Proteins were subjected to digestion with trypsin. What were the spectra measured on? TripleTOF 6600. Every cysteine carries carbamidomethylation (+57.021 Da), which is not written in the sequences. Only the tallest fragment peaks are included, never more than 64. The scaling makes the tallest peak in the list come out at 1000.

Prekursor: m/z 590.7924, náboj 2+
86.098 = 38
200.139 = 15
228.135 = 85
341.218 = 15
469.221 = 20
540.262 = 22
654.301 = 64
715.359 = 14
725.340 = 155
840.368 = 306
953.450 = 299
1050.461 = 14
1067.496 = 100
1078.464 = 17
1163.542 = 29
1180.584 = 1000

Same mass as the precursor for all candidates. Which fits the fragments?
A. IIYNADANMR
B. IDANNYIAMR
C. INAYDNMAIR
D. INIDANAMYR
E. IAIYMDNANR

Select D (INIDANAMYR). Matched b and y ions: 1 for A, 1 for B, 3 for C, 9 for D and 1 for E.

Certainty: 0.99
Peaks accounted for: imm L/I (86.098); a2 (200.139); b2 (228.135); b3 (341.218); y3 (469.221); y4 (540.262); y5 (654.301); y6 (725.340); y7 (840.368); y8 (953.450); y9-NH3 (1050.461); y9 (1067.496); p (1180.584)